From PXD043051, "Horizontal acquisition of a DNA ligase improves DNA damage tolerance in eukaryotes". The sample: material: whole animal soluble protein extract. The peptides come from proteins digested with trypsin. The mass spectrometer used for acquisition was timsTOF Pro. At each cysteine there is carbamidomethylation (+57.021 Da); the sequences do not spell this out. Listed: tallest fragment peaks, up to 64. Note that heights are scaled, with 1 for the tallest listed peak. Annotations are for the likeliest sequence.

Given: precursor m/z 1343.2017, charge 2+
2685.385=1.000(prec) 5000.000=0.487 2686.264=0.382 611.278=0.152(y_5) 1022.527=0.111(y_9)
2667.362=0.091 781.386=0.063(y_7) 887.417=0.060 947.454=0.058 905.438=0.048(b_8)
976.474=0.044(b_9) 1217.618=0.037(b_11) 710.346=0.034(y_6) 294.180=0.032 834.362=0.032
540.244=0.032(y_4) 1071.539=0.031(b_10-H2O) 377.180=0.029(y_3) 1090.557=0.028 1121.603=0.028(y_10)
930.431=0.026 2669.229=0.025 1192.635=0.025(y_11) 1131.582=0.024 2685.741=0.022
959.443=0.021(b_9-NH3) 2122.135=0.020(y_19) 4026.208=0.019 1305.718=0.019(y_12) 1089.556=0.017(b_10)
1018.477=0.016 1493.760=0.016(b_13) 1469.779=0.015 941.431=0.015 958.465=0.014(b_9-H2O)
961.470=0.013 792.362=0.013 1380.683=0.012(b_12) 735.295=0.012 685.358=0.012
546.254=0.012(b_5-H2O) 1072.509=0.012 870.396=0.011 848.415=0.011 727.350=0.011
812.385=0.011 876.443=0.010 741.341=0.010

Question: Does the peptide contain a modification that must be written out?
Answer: No modification to report.

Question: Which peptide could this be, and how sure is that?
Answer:
  FDTSLNNLAIQYLAVIQAVAYDSR (prob. 99%)

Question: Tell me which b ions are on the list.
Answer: b8, b9, b10, b11, b12 and b13.